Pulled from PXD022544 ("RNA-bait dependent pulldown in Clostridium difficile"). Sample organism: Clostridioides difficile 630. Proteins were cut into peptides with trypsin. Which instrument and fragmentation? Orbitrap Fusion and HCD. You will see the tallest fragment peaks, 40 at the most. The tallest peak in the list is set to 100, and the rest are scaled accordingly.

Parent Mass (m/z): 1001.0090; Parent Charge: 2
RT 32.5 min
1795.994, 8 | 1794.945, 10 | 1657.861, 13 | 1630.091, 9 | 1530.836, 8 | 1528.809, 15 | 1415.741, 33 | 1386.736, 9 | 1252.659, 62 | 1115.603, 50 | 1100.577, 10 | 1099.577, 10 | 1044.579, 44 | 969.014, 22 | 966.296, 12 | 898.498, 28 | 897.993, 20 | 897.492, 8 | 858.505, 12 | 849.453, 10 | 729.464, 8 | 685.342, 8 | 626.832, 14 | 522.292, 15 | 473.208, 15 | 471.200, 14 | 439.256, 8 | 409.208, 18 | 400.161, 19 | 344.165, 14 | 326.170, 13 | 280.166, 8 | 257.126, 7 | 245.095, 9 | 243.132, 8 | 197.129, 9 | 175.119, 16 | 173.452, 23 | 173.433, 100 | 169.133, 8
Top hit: M(ox)PVELYHAGEEITQLVR - 0.99
Formula: C88H141N23O28S; Mass error: -0.1 ppm; Taxon: Clostridioides difficile
Assigned peaks: internal PV-CO at 169.133, y1 at 175.119, internal PV at 197.129, internal EL at 243.132, b2 at 245.095, b3-CH4SO at 280.166, internal PVE at 326.170, b3 at 344.165, b4-CH4SO at 409.208, internal PVEL at 439.256, b4 at 473.208, b5-CH4SO at 522.292, y11^2 at 626.832, y6 at 729.464, y7 at 858.505, precursor-CH4SO^2 at 969.014, y9 at 1044.579, y10 at 1115.603, y11 at 1252.659, y12 at 1415.741, y13 at 1528.809, y14 at 1657.861